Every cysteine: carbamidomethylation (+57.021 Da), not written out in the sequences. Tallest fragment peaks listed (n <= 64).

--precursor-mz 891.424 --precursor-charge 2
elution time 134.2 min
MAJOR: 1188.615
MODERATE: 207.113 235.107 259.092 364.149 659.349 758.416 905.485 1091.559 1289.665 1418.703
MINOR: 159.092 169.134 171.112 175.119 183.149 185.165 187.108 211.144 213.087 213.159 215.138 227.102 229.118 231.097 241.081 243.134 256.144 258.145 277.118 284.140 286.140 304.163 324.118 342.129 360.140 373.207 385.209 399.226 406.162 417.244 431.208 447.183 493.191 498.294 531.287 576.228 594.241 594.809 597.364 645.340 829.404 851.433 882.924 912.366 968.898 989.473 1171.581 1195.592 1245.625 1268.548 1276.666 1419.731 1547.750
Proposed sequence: SFEETPWFVQNLER (secure)
Mods: none
Explained intensity: 80%
Cleavages seen: 12 of 13
Protein: ATPase dynein-related AAA domain-containing protein (aq_2011, O67811)
Position in protein: 626-639
Measured neutral mass: 1780.833 Da
Termini: one end was not made by the enzyme
Order not fixed by the main ion series: S1-F2
Marked peaks: W immonium 159.092 | y1 175.119 | a2 207.113 | internal ET-H2O 213.087 | internal LE-CO 215.138 | internal ET 231.097 | b2 235.107 | internal EE-H2O 241.081 | internal LE 243.134 | internal PW-CO 256.144 | internal EE 259.092 | internal FE 277.118 | internal PW 284.140 | y2 304.163 | internal EET-H2O 342.129 | internal EET 360.140 | b3 364.149 | internal FEE 406.162 | y3 417.244 | internal PWF 431.208 | b4 493.191 | y4 531.287 | b5-H2O 576.228 | b5 594.241 | y9++ 594.809 | y10++ 645.340 | y5 659.349 | y6 758.416 | precursor-NH3++ 882.924 | y7 905.485 | y8 1091.559 | y9-NH3 1171.581 | y9 1188.615 | y10 1289.665 | y11 1418.703 | y12 1547.750

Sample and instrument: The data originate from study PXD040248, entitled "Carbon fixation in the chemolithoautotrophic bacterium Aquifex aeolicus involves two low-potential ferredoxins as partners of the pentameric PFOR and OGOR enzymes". The sample originates from Aquifex aeolicus. Sample conditions: strain: VF5; material: cells; medium: SME mineral medium with thiosulfate under H2/CO2; time: late exponential phase; extract: total protein extract (5% SDS), S-Trap digestion. Enzymatic digestion was performed using trypsin. Mass spectrometer Q Exactive, fragmentation HCD.